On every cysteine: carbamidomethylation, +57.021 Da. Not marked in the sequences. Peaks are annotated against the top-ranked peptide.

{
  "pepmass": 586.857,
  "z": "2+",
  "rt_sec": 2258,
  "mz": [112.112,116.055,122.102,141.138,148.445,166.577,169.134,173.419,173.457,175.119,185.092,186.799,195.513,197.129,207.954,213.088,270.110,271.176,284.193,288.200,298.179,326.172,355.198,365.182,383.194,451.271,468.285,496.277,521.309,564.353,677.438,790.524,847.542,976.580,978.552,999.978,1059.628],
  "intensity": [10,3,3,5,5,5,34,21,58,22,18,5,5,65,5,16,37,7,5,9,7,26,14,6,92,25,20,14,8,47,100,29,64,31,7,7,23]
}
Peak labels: 175.119 y1 +R; 288.200 y2 +L; 451.271 y3 +Y; 564.353 y4 +L; 677.438 y5 +I; 790.524 y6 +I; 847.542 y7 +G; 976.580 y8 +E; 197.129 b2 +[+26.0157]-LG; 326.172 b3 +E; 383.194 b4 +G; 496.277 b5 +I; 271.176 y2-NH3; 365.182 b4-H2O; 112.112 a1; 169.134 a2; 298.179 a3; 355.198 a4; 468.285 a5
Candidate sequences: {"[+26.0157]-LGEGIILYLR": "85%", "another sequence or form": "15%"}
Calculated mass: 1171.6965 Da
Bond coverage: 8 of 9
From protein: Riboflavin biosynthesis protein RibBA (ribA, D5RAX5)
Species: Fusobacterium nucleatum
Precursor neutral mass: 1171.699 Da
Order not fixed by the main ion series: L1-G2

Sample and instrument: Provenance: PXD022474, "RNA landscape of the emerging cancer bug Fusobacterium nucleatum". Taxon: Fusobacterium nucleatum subsp. nucleatum ATCC 23726. Conditions of this sample: strain: ATCC 23726. Proteolytic enzyme: trypsin. The spectra come from Orbitrap Fusion, and fragmentation was by HCD.